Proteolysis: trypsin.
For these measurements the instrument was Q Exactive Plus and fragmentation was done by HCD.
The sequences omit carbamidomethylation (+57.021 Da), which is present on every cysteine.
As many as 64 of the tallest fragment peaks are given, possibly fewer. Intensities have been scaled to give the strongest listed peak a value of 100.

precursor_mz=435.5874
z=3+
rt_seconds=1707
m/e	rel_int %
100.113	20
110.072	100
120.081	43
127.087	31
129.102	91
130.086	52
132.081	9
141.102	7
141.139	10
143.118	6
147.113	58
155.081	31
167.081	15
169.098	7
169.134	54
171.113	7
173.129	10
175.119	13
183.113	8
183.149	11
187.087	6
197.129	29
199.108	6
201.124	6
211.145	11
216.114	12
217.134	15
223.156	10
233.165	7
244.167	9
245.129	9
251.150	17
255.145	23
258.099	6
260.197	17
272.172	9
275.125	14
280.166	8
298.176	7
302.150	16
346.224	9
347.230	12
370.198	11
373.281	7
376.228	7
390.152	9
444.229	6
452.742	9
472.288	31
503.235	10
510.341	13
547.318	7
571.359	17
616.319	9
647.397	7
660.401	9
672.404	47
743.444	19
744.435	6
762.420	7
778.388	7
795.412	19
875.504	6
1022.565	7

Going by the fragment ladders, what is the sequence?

The precursor has m/z 435.5874 and charge 3+, which gives a neutral mass of 1303.740 Da.

From the C-terminus, the y series, with water plus one proton (19.018) as its origin:
y1 147.113: +128.095 = K
y2 260.197: +113.084 = L/I
y3 373.281: +113.084 = L/I
y4 510.341: +137.060 = H
y5 647.397: +137.056 = H
y6 762.420: +115.023 = D
y7 875.504: +113.084 = L/I
y8 1022.565: +147.061 = F
The last y ion falls 282.18 short of MH+, which corresponds to a gap of unknown composition

What the steps support is [gap 282.18]FLDHHLLK; they leave the rest open. Mass does not tell L from I, so L stands for either.

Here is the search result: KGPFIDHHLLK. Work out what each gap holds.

282.18 = KGP (calculated 282.169)
Total: 1303.740 Da calculated, 1303.740 Da from the precursor.

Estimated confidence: 99%
Identified fragments: 110.07 = imm. H | 120.08 = imm. F | 129.10 = y(1)-H2O | 130.09 = y(1)-NH3 | 147.11 = y(1) | 169.10 = b(2)-NH3 | 260.20 = y(2) | 272.17 = b(5)(2+) | 302.15 = internal GPF | 373.28 = y(3) | 390.15 = internal DHH | 503.24 = internal IDHH | 510.34 = y(4) | 647.40 = y(5) | 762.42 = y(6) | 778.39 = b(7)-NH3 | 795.41 = b(7) | 875.50 = y(7) | 1022.57 = y(8)